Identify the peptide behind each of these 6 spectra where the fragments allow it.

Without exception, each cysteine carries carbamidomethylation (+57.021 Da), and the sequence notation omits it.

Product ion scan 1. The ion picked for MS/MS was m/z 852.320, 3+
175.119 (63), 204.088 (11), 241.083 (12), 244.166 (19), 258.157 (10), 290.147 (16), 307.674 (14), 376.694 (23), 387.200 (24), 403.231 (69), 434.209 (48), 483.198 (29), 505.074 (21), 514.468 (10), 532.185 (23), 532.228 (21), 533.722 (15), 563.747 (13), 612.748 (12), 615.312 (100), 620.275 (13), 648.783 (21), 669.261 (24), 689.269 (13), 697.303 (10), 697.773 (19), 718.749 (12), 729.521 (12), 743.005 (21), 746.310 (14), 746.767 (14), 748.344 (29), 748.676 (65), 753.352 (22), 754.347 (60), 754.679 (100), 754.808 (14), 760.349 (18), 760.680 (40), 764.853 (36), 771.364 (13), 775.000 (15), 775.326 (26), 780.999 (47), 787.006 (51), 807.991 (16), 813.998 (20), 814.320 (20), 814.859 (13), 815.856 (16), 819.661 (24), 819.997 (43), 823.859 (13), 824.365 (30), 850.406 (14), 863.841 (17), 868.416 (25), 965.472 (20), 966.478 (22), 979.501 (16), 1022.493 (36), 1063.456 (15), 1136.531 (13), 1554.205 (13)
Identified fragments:
mz,ion
175.119,y1 +R
290.147,y2 +D
403.231,y3 +L
615.312,y5 +PD
1063.456,y9
532.228,y9 2+
258.157,b2 +RT
387.200,b3 +E
307.674,b5 2+ +AR
532.185,b8 2+ +S(ph)S(ph)D
746.767,b12 2+
771.364,y7-H3PO4
868.416,y8-H3PO4
965.472,y9-H3PO4
1022.493,y10-H3PO4
1136.531,y11-H3PO4
483.198,b8-H3PO4 2+
669.261,b11-H3PO4 2+
697.773,b12-H3PO4 2+
819.661,precursor-H3PO4 3+
819.997,precursor-H3PO4 3+ M+1
966.478,y9-H3PO4 M+1
Suggested sequence: RTEARS(ph)S(ph)DEENGPPSS(ph)PDLDR
Confidence in the match: 85%
Next best: RTEARS(ph)S(ph)DEENGPPS(ph)SPDLDR - 10%
Same sequence; the site is what is uncertain.
Modified residues: phosphorylation on S6, phosphorylation on S7 and phosphorylation on S16
Intensity explained: 39%

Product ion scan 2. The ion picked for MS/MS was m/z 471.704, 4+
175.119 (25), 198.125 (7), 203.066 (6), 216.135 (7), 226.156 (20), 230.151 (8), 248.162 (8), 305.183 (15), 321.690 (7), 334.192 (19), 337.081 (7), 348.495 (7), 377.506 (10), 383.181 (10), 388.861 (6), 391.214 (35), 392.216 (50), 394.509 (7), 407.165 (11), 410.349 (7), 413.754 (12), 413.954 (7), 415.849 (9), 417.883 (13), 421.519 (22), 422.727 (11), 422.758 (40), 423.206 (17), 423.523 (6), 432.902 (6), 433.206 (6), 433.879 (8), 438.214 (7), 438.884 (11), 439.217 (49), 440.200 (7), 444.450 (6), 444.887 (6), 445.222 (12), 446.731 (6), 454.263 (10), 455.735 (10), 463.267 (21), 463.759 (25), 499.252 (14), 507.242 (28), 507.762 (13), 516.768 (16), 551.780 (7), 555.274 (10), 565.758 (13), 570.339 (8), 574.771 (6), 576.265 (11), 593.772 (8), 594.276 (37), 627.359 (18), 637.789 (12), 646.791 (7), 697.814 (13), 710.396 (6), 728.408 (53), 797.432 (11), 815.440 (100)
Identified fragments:
mz,ion
248.162,y2 +TK
305.183,y3 +G
392.216,y4 +S
507.242,y5 +D
594.276,y6 +S
226.156,b2 +PK
348.495,b8 3+
565.758,b9 2+ +S
377.506,b9 3+
230.151,y2-H2O
576.265,y6-H2O
516.768,b9-H3PO4 2+
697.814,b12-H3PO4 2+
423.206,internal-HRE
Suggested sequence: PKS(ph)VHREESCSDSGTK
Confidence in the match: 70%
Next best: PKSVHREES(ph)CSDSGTK - 30%
Same sequence; the site is what is uncertain.

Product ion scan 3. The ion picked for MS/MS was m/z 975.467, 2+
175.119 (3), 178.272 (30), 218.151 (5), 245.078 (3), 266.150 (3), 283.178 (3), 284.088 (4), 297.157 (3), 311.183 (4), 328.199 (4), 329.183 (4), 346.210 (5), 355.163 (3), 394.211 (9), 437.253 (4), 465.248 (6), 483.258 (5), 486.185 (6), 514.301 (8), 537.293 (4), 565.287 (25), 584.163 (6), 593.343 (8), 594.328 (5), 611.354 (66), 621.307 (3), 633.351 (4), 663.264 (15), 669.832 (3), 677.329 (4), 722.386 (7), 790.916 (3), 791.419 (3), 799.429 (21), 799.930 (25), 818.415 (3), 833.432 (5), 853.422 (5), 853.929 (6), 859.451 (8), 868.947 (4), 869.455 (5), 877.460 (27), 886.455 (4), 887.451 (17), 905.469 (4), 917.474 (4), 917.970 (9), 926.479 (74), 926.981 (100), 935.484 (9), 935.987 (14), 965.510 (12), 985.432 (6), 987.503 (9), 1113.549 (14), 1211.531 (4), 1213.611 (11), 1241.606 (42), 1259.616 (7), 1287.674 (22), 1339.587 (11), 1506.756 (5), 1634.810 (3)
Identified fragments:
mz,ion
218.151,y2 +AK
346.210,y3 +Q
514.301,y5 +PA
611.354,y6 +P
965.510,y9 +PEQ
483.258,y9 2+
1287.674,y12 +PPQ
722.386,y13 2+ +R
799.429,y15 2+ +PG
663.264,b7
985.432,b10 +PPQ
1211.531,b12 +PE
1339.587,b13 +Q
328.199,y3-H2O
329.183,y3-NH3
594.328,y6-NH3
790.916,y15-NH3 2+
869.455,y17-H3PO4 2+
565.287,b7-H3PO4
887.451,b10-H3PO4
1113.549,b12-H3PO4
1241.606,b13-H3PO4
621.307,b13-H3PO4 2+
669.832,b14-H3PO4 2+
1506.756,b16-H3PO4
1634.810,b17-H3PO4
853.422,b18-H3PO4 2+
926.479,precursor-H3PO4 2+
266.150,internal-PPA
297.157,internal-PAQ
311.183,internal-PGR
355.163,internal-QPE
394.211,internal-QPPA
465.248,internal-PPAQA
633.351,internal-PGRPPQ
677.329,internal-PPQPEQ
791.419,y15-NH3 2+ M+1
799.930,y15 2+ M+1
853.929,b18-H3PO4 2+ M+1
926.981,precursor-H3PO4 2+ M+1
Suggested sequence: GGAS(ph)PGRPPQPEQPPAQAK
Confidence in the match: 99%
Modified residues: phosphorylation on S4
Intensity explained: 75%

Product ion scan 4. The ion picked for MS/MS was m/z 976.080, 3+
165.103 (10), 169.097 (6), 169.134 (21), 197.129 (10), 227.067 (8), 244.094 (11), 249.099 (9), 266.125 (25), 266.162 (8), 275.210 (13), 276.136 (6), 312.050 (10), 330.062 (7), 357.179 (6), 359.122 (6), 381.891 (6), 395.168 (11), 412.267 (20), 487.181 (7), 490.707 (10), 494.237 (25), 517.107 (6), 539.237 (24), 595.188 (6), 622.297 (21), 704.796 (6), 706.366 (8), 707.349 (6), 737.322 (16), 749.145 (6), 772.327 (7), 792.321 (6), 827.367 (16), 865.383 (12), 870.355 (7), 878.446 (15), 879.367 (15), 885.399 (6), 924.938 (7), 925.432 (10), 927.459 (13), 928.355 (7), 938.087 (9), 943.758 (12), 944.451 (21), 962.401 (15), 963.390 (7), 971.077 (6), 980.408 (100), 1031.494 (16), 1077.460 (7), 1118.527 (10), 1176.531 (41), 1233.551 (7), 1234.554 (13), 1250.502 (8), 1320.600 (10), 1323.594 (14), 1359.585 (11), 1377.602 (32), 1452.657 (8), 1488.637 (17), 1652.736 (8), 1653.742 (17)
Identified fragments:
mz,ion
275.210,y2 +KK
412.267,y3 +H
266.125,b2 +HQ
395.168,b3 +E
494.237,b4 +V
622.297,b5 +Q
737.322,b6 +D
865.383,b7 +Q
980.408,b8 +D
490.707,b8 2+
1077.460,b9 +P
539.237,b9 2+
1176.531,b10 +V
1323.594,b11 +F
1031.494,y9-H3PO4
1118.527,y10-H3PO4
1233.551,y11-H3PO4
1377.602,y13-H3PO4
1652.736,y15-H3PO4
924.938,y17-H3PO4 2+
249.099,b2-NH3
962.401,b8-H2O
963.390,b8-NH3
169.134,internal-PV-CO
197.129,internal-PV
244.094,internal-QD
266.162,internal-HK
276.136,internal-FQ
357.179,internal-QEV
359.122,internal-DQD
487.181,internal-QDQD
925.432,y17-H3PO4 2+ M+1
Suggested sequence: HQEVQDQDPVFQGSDSSGYQS(ph)DHKK
Confidence in the match: 98%
Modified residues: phosphorylation on S21
Intensity explained: 64%

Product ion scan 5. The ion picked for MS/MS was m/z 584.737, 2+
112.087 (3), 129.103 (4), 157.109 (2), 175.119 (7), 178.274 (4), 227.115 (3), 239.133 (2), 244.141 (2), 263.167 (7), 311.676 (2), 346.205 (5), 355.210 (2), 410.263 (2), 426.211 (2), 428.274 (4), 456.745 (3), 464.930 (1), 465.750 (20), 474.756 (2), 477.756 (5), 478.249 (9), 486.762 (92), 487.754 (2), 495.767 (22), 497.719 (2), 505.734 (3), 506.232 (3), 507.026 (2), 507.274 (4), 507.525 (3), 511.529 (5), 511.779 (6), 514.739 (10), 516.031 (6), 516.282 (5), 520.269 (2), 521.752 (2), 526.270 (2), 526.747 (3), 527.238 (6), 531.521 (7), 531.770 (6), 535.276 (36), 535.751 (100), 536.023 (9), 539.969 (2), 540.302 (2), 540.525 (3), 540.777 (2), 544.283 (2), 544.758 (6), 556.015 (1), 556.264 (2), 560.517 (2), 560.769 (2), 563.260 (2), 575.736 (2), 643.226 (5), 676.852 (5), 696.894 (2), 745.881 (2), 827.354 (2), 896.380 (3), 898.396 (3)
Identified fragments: -
Suggested sequence: not identified

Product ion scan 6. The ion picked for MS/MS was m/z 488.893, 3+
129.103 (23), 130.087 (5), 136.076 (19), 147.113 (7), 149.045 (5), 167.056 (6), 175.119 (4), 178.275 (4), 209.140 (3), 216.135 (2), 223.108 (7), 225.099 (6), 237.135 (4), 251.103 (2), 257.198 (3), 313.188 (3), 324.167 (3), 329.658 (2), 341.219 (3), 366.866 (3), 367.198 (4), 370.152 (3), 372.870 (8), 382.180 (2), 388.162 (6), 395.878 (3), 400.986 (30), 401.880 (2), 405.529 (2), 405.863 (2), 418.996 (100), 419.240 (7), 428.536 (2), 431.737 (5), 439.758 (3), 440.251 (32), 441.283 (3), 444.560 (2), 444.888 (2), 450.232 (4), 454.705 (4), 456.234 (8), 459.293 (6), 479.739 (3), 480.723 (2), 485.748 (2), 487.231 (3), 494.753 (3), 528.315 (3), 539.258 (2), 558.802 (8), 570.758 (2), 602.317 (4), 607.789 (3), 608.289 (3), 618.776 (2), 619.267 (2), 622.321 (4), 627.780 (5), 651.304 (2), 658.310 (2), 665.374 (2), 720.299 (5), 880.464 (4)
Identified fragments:
mz,ion
147.113,y1 +K
459.293,y4 +PSK
382.180,y6 2+ +HS(ph)
539.258,y9 2+ +VSQ
607.789,y10 2+ +H
405.529,y10 3+
651.304,y11 2+ +S
251.103,b2 +YS
388.162,b3 +H
487.231,b4 +V
129.103,y1-H2O
130.087,y1-NH3
257.198,y2-H2O
441.283,y4-H2O
528.315,y5-H3PO4
665.374,y6-H3PO4
880.464,y8-H3PO4
480.723,y8-H2O 2+
558.802,y10-H3PO4 2+
602.317,y11-H3PO4 2+
370.152,b3-H2O
454.705,b8-H3PO4 2+
223.108,a2
456.234,precursor-H3PO4 3+
313.188,internal-PSK
324.167,internal-SHV
136.076,imm. Y
405.863,y10 3+ M+1
608.289,y10 2+ M+1
Suggested sequence: YSHVSQHS(ph)PSKK
Confidence in the match: 98%
Modified residues: phosphorylation on S8
Intensity explained: 34%

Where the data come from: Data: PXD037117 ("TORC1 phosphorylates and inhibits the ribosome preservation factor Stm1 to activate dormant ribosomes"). Species listed for the study: Saccharomyces cerevisiae and Homo sapiens. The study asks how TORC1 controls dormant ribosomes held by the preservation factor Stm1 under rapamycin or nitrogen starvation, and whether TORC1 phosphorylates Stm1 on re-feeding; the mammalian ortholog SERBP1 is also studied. Measurements were performed with Orbitrap Fusion Lumos as the instrument.